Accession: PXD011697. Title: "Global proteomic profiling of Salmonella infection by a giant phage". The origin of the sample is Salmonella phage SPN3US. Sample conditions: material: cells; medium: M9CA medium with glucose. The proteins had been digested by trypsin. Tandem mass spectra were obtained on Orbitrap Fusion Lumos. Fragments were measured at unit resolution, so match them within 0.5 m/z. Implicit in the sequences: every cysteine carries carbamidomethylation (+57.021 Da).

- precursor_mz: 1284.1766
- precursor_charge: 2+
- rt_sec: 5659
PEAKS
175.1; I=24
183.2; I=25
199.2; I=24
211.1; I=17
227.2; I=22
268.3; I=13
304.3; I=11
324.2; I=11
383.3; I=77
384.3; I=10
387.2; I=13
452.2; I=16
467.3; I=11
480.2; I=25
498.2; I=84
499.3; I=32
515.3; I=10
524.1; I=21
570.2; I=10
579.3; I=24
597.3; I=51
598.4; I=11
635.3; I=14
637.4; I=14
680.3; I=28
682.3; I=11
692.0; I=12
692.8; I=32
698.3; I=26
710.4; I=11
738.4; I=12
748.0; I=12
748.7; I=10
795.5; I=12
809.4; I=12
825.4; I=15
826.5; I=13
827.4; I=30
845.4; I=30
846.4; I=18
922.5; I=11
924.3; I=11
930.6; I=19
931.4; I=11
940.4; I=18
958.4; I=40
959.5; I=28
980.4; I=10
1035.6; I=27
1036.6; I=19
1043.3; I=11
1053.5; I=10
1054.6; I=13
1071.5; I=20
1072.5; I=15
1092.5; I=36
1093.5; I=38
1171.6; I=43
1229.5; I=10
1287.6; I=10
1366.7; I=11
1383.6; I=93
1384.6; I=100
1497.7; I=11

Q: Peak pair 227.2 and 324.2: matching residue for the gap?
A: Taking the difference yields 97.0, in agreement with proline (P), residue mass 97.1.

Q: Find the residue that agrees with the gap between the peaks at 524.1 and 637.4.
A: Between the peaks lies a gap of 113.3, matching leucine or isoleucine (L/I), for which the residue mass is 113.1.

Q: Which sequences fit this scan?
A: {"LLPLGDDVTFIPGHGPLSTLGYER": 0.99}

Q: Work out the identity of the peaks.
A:
| m/z | ion |
|---|---|
| 175.1 | y1 |
| 199.2 | a2 |
| 227.2 | b2 |
| 324.2 | b3 |
| 467.3 | y3 |
| 524.1 | y4 |
| 637.4 | y5 |
| 692.8 | y13^2 |
| 738.4 | y6 |
| 825.4 | y7 |
| 922.5 | y17^2 |
| 924.3 | b9 |
| 1035.6 | y9 |
| 1036.6 | y9 iso1 |
| 1053.5 | b10-H2O |
| 1071.5 | b10 |
| 1072.5 | b10 iso1 |
| 1092.5 | y10 |
| 1229.5 | y11 |
| 1383.6 | y13 |
| 1384.6 | y13 iso1 |